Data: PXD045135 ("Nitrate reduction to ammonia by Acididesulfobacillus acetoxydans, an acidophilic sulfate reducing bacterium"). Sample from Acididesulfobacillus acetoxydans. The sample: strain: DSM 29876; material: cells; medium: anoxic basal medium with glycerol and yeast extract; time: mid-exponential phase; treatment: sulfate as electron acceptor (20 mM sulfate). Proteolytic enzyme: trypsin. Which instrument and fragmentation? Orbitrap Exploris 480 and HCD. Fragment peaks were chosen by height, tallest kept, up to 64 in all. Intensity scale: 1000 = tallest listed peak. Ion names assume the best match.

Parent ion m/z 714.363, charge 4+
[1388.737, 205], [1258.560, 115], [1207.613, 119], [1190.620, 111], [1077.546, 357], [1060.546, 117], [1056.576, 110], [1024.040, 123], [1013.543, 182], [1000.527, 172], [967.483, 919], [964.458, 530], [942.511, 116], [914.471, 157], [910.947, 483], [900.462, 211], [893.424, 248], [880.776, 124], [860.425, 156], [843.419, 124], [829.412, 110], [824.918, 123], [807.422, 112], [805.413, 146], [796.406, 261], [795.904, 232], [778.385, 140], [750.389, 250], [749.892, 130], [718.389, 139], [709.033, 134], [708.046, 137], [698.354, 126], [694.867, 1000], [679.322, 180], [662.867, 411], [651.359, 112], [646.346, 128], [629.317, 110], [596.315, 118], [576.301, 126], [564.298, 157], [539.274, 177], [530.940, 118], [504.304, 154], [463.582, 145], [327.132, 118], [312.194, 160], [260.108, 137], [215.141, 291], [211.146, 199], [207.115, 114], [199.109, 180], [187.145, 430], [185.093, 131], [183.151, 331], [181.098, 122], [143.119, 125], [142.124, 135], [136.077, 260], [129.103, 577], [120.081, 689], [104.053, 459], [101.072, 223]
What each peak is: 564.298 [y4], 679.322 [y5 +D], 778.385 [y6 +V], 893.424 [y7 +D], 964.458 [y8 +A], 1077.546 [y9 +L], 539.274 [y9(2+)], 1190.620 [y10 +I], 646.346 [y11(2+) +T], 1388.737 [y12 +P], 694.867 [y12(2+)], 463.582 [y12(3+)], 880.776 [y23(3+)], 914.471 [y24(3+) +T], 215.141 [b2 +LT], 1060.546 [b10], 1207.613 [b11 +F], 900.462 [y8-CH4SO], 1013.543 [y9-CH4SO], 662.867 [y12-CH4SO(2+)], 749.892 [y13-H2O(2+)], 750.389 [y13-NH3(2+)], 596.315 [b6-NH3], 187.145 [a2], 181.098 [int. PT-H2O], 199.109 [int. PT], 260.108 [int. MQ], 312.194 [int. PTI], 101.072 [imm. Q], 104.053 [imm. M], 120.081 [imm. F]
First choice: LTNNGLDKGFFMQPTILADVDNKM(ox)R
Chance of being right: 99%
Other candidates: nothing close
Mods: oxidation on M24
Elemental formula: C124H200N34O39S2
Backbone bonds with an ion: 13 of 24
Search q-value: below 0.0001
From protein: Aldehyde dehydrogenase B (DEACI_0771, A0A8S0WW96)
Location: 358-382
Taxon: Acididesulfobacillus acetoxydans